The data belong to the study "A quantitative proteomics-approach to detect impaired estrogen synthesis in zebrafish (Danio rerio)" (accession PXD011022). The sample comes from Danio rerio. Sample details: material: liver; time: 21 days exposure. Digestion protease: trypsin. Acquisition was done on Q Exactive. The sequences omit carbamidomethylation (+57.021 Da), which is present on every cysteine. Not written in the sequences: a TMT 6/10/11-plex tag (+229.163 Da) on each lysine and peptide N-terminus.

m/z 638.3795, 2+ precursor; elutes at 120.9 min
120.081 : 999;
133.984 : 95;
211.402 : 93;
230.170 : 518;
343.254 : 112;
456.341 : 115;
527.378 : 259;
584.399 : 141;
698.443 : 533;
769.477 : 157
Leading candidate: LLAGNALDFL
How sure: strong
Elemental formula: C57[13C]4H99N12[15N]O16
Calculated mass: 1274.7437 Da
Explained intensity: 94%
Bond coverage: 6 of 9
From protein: 2-amino-3-carboxymuconate-6-semialdehyde decarboxylase (acmsd, A4QP55)
Specificity: one end was not made by the enzyme
Interpreted peaks:
120.081 : 999 imm F;
133.984 : 95 ?;
211.402 : 93 ?;
230.170 : 518 cleaved tag;
343.254 : 112 b1;
456.341 : 115 b2;
527.378 : 259 b3;
584.399 : 141 b4;
698.443 : 533 b5;
769.477 : 157 b6